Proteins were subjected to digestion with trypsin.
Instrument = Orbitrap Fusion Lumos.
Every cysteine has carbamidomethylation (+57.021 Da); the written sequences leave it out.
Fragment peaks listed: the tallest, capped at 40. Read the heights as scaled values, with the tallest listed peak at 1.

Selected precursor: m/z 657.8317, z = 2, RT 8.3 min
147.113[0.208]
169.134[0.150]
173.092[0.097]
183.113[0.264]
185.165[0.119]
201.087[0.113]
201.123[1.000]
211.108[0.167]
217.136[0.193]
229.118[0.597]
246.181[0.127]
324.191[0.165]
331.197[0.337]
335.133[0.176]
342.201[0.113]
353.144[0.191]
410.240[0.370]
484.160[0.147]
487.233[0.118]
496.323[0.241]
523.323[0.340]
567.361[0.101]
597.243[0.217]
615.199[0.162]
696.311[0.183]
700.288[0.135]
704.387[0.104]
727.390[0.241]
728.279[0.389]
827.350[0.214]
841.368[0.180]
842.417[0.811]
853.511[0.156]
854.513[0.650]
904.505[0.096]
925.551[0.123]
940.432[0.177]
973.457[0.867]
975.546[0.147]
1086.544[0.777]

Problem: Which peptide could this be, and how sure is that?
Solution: EVLMDCAHLVK
Probability: 0.99
Alternative assignments: n/a

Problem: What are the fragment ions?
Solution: y1 147.113; a2 201.123; b2-H2O 211.108; b2 229.118; y2 246.181; b3-H2O 324.191; b3 342.201; int DCAH 484.160; y8++ 487.233; y4 496.323; y5 567.361; y6 727.390; y7 842.417; y8 973.457; y9 1086.544

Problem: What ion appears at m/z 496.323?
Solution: m/z: 496.323 | Ion: y4 | Description: the last 4 residues (HLVK), charge 1+

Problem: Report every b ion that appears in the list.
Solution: b2 and b3.

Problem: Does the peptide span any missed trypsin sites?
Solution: There are none.